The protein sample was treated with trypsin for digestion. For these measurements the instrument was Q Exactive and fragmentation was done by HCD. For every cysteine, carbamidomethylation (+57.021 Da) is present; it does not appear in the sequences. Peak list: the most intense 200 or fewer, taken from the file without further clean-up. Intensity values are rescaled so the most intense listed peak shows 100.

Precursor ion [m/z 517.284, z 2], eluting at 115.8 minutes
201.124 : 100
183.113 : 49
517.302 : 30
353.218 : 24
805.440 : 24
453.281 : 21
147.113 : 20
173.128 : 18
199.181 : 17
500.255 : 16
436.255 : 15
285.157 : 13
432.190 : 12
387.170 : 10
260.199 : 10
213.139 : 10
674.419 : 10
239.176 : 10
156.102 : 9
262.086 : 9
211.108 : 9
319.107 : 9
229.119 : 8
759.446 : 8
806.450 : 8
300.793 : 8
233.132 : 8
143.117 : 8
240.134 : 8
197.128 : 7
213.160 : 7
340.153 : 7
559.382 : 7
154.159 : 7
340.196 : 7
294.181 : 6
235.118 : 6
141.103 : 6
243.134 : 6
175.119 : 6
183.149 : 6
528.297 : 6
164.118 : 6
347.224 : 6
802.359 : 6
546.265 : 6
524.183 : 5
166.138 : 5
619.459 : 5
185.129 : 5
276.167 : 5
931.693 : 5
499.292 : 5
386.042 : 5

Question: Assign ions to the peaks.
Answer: 147.113 -> y1 +K, 260.199 -> y2 +L, 559.382 -> y5 +SLV, 674.419 -> y6 +D, 805.440 -> y7 +M, 229.119 -> b2 +DI, 211.108 -> b2-H2O, 201.124 -> a2, 806.450 -> y7 M+1

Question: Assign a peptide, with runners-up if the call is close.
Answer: DIMDSLVLK
Match confidence: 0.98